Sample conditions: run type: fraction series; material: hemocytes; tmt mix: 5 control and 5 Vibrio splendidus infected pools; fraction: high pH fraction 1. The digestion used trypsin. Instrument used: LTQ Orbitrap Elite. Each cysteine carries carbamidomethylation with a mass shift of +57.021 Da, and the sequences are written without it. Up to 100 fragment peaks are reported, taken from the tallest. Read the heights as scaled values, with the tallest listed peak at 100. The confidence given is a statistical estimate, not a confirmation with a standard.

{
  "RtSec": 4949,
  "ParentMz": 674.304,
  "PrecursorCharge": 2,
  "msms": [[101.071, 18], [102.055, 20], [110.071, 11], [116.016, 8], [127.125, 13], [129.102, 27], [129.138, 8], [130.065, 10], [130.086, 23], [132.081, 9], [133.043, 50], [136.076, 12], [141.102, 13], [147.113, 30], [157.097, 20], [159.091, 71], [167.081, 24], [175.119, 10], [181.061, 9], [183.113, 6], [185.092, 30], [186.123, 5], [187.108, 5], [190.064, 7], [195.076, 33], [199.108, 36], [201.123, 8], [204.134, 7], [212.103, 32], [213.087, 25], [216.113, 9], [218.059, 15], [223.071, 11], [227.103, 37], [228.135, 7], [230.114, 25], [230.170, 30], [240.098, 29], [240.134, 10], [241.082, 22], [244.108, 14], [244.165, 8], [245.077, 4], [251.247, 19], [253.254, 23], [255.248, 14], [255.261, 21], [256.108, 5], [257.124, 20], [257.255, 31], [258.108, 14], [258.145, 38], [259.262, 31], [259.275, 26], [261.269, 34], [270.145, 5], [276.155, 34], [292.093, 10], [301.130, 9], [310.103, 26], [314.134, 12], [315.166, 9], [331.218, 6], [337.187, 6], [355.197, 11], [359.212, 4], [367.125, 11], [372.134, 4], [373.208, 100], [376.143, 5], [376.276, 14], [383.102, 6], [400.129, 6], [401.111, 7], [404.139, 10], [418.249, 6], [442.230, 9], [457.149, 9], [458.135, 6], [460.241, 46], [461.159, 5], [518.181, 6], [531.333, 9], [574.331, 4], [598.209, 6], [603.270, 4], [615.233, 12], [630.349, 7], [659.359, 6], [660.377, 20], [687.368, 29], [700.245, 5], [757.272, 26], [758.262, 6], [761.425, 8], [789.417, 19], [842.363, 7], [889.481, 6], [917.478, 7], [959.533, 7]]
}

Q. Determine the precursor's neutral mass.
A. Take the m/z, subtract 1.00728, multiply what remains by 2, and you get 1346.593 Da.

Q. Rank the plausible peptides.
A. QECGWGGISPEK
Chance of being right: 0.99

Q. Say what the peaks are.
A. 147.11 y1 | 276.16 y2 | 373.21 y3 | 460.24 y4 | 630.35 y6 | 687.37 y7 | 258.11 b2 | 129.10 y1-H2O | 130.09 y1-NH3 | 258.15 y2-H2O | 355.20 y3-H2O | 442.23 y4-H2O | 240.10 b2-H2O | 241.08 b2-NH3 | 400.13 b3-H2O | 401.11 b3-NH3 | 457.15 b4-H2O | 458.14 b4-NH3 | 700.25 b6-H2O | 757.27 b7-H2O | 758.26 b7-NH3 | 101.07 a1 | 230.11 a2 | 228.14 int(GGI) | 301.13 int(GWG) | 314.13 int(SPE) | 315.17 int(GGIS) | 404.14 int(CGW) | 461.16 int(CGWG) | 102.06 Imm-E | 133.04 Imm-C(cam) | 159.09 Imm-W

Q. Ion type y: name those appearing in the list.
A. y1, y2, y3, y4, y6 and y7.

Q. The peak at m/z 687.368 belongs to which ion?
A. Ion y7 is the peak at m/z 687.368: the last 7 residues (GGISPEK), charge 1+.